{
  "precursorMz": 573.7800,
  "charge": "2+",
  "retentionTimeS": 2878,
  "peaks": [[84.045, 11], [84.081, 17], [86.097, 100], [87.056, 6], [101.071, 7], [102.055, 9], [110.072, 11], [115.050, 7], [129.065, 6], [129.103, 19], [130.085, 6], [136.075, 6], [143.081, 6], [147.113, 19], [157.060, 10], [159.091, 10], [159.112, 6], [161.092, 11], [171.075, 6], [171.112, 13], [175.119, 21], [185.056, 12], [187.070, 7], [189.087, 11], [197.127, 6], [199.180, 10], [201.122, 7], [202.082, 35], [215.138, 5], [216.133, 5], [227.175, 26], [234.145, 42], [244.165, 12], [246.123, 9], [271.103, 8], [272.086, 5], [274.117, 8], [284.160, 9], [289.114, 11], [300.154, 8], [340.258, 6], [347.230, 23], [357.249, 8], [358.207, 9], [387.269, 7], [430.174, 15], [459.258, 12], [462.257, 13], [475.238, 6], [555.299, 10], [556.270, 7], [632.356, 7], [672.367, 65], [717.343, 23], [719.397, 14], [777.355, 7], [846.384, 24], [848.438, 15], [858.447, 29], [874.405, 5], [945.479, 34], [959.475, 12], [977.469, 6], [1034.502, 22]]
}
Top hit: SNSWVNTGGPK
ID confidence: 99%
Elemental formula: C49H75N15O17 | Calculated mass: 1145.5465 Da | Precursor mass error: -0.9 ppm | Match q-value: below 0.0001 | Source protein: Dedicator of cytokinesis protein 7 (DOCK7, Q96N67) | Position in protein: 927-937 | Measured neutral mass: 1145.545 Da | Residues the ladder does not order: S1-N2, V5-N6
Peak identities:
y7: 672.367
b2: 202.082
y9: 945.479
y8: 858.447
y1-18: 129.103
y1: 147.113
immonium K-17: 84.081
y2: 244.165
b2-17: 185.056
y5: 459.258
b3: 289.114
immonium W: 159.091
y4: 358.207
y3-17: 284.160
b3-18: 271.103
y6-17: 556.270
immonium N: 87.056
y1-17: 130.085
b3-17: 272.086

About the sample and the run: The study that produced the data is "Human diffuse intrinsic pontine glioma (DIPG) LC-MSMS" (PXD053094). The biological source of the sample is Homo sapiens. Conditions of this sample: material: anti-Flag immunoprecipitate from whole-cell lysate; extract: Flag affinity pull-down, SDS-PAGE gel bands. Digestion protease: trypsin. Setup: Q Exactive HF, HCD.